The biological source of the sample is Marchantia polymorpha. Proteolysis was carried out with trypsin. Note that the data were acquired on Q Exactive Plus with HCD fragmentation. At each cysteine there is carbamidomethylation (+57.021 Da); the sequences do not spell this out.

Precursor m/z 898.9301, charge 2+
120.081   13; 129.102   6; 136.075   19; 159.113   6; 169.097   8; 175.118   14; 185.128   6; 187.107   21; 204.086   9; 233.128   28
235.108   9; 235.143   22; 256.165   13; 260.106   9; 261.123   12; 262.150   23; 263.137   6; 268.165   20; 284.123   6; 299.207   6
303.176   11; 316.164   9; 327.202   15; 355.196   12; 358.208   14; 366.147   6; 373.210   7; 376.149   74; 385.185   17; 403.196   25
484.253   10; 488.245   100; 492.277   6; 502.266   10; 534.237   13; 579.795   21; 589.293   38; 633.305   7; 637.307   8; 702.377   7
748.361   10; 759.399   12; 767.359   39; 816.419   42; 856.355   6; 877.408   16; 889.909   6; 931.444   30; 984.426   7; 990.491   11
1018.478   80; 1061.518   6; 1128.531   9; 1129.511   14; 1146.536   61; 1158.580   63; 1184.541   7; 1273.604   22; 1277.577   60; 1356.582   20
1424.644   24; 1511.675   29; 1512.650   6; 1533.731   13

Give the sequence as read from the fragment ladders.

The 2+ precursor at m/z 898.9301 corresponds to a neutral mass of 1795.846 Da.

y series | from C-terminus | start H2O + H+ (19.018):
y1 175.118: +156.100 = R
y2 262.150: +87.032 = S
y4 488.245: +226.095 = a gap (could be E + P, in either order)
y5 589.293: +101.048 = T
y6 702.377: +113.084 = L/I
y7 759.399: +57.022 = G
y8 816.419: +57.020 = G
y9 931.444: +115.025 = D
y10 1018.478: +87.034 = S
y11 1146.536: +128.058 = Q
y12 1277.577: +131.041 = M
y13 1424.644: +147.067 = F
y14 1511.675: +87.031 = S
MH+ - last y ion: 285.18 = a gap that this step does not resolve

The b ions, taken from the N-terminus, build up from a proton (1.007):
b2 187.107: +186.100 = a gap (could be S + V, in either order)
b4 373.210: +186.103 = a gap (could be S + V, in either order)

The complement of y 1511.675 lies 99.08 from b 187.107: V

Partial sequence: <gap 186.100>VSFMQSDGGLT<gap 226.095>SR. Mass does not tell L from I, so L stands for either.

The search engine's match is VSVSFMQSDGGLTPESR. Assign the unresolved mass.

Gap 186.100 -> VS (186.100)
Gap 226.095 -> PE (226.095)
The peptide's calculated mass is 1795.841 Da.

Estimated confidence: 99%
Explained peaks: y1 175.118 | y2 262.150 | y4 488.245 | y5 589.293 | y6 702.377 | y7 759.399 | y8 816.419 | y9 931.444 | y10 1018.478 | y11 1146.536 | y12 1277.577 | y13 1424.644 | y14 1511.675 | b2 187.107 | b4 373.210 | y11-H2O 1128.531 | y11-NH3 1129.511 | b2-H2O 169.097 | b3-H2O 268.165 | b4-H2O 355.196 | b5-H2O 502.266 | b6-H2O 633.305 | a2 159.113 | int(SF) 235.108 | int(MQ) 260.106 | int(SFM) 366.147 | imm. F 120.081
Probable co-eluting peptide: LAAAIGDTVQSMYGNGAR [z=2] - b2 185.128 | b3 256.165 | y3 303.176 | b4 327.202 | y6 637.307 | b12 1158.580